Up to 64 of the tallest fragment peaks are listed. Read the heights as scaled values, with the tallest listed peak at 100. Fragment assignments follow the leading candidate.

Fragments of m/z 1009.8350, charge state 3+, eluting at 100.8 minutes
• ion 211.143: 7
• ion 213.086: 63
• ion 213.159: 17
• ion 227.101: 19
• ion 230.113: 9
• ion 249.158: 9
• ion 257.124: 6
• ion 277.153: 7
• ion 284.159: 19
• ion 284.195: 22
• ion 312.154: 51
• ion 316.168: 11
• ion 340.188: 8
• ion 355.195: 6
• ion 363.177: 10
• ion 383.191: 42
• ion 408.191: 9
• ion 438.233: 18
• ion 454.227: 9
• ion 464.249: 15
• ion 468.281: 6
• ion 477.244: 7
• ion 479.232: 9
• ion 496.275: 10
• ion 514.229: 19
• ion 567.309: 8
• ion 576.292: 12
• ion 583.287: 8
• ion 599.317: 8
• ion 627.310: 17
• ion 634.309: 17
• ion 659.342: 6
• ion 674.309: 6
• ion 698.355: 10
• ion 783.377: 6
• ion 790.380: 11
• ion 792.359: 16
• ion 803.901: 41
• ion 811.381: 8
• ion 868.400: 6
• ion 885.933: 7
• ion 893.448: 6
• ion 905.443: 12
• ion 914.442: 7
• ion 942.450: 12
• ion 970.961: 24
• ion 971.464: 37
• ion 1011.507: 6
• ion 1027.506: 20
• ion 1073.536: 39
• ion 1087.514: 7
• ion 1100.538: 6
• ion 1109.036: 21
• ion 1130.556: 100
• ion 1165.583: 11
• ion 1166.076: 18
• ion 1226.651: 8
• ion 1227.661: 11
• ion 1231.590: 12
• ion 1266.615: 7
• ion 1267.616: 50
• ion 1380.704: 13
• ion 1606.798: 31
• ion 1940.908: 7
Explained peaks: y(3)+ +GMR 363.18, y(5)+ +NV 576.29, y(7)+ +SE 792.36, y(8)+ +L 905.44, y(10)+ +PA 1073.54, y(11)+ +G 1130.56, y(12)+ +H 1267.62, y(12)++ 634.31, y(13)+ +L 1380.70, y(15)+ +PE 1606.80, y(15)++ 803.90, y(18)++ +GGY 942.45, y(19)+ +G 1940.91, y(19)++ 970.96, y(20)++ +L 1027.51, y(21)++ +Y 1109.04, y(22)++ +L 1165.58, y(24)++ +AM 1266.62, b(5)+ 496.28, b(6)+ +A 567.31, b(7)+ +M 698.36, y(21)-NH3++ 1100.54, a(5)+ 468.28, int(LP) 211.14, int(PD) 213.09, int(PE) 227.10, int(LY-CO) 249.16, int(LY) 277.15, int(PDV) 312.15, int(AML) 316.17, int(PEL) 340.19, int(PDVA) 383.19, int(MLY) 408.19, int(PELH) 477.24, int(AMLY) 479.23, int(PDVAM) 514.23, int(PDVAML) 627.31, y(19)++ isotope 971.46, y(22)++ isotope 1166.08
Sequence: ALPDVAMLYLGGGYPELHGPALSENVGMR
Posterior probability: 99%
Alternatives: none in contention
PTMs: none | Calculated monoisotopic mass: 3026.4994 Da | Precursor error: -5.4 ppm | Matched intensity: 77% | Protein match: Cobyrinate a,c-diamide synthase (cbiA, A0A0K2GBA6) | Location: 289-317

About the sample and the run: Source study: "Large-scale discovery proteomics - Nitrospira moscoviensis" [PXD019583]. Organism: Nitrospira moscoviensis. The sample: run type: fraction series; strain: M-1; genome: NZ_CP011801.1; material: cells; medium: NOB mineral salts medium with nitrite; setting: membrane bioreactor, steady state; extract: soluble protein fraction, high pH reversed-phase fractionated; fraction: high pH fraction 6. The digest was prepared with trypsin. Analysis was carried out on Q Exactive.